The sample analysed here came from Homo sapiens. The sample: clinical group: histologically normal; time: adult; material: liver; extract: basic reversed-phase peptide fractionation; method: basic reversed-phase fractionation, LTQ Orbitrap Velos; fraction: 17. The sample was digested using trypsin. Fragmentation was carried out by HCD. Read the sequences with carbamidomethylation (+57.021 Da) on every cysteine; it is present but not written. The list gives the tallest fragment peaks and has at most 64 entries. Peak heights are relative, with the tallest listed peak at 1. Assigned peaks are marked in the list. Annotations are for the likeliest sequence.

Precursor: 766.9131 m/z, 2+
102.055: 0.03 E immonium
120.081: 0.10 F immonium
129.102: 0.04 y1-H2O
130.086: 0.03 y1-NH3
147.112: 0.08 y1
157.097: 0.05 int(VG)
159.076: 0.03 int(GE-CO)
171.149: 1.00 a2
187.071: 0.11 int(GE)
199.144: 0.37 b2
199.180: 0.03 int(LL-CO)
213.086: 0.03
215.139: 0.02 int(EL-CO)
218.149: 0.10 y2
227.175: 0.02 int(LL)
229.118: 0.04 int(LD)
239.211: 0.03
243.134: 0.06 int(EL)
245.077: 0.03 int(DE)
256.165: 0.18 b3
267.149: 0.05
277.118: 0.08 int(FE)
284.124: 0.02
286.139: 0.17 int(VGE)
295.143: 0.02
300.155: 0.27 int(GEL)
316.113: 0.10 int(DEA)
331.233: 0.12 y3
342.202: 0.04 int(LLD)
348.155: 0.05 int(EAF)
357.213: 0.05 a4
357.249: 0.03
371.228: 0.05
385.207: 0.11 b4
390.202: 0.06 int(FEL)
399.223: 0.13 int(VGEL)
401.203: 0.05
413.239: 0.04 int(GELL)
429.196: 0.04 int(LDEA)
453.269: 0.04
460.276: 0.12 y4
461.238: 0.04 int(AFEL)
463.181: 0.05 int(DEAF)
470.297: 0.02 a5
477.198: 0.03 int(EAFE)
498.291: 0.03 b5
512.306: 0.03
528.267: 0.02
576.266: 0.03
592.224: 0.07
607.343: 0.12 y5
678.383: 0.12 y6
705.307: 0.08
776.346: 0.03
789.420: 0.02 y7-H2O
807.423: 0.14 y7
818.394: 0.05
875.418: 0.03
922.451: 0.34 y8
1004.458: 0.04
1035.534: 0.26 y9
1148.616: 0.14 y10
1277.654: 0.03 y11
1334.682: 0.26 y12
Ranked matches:
  VVGELLDEAFELAK (confident)
Chemical formula: C70H113N15O23
Protein match: L-serine dehydratase/L-threonine deaminase (SDS, P20132)
Protein's organism: Homo sapiens
Precursor neutral mass: 1531.812 Da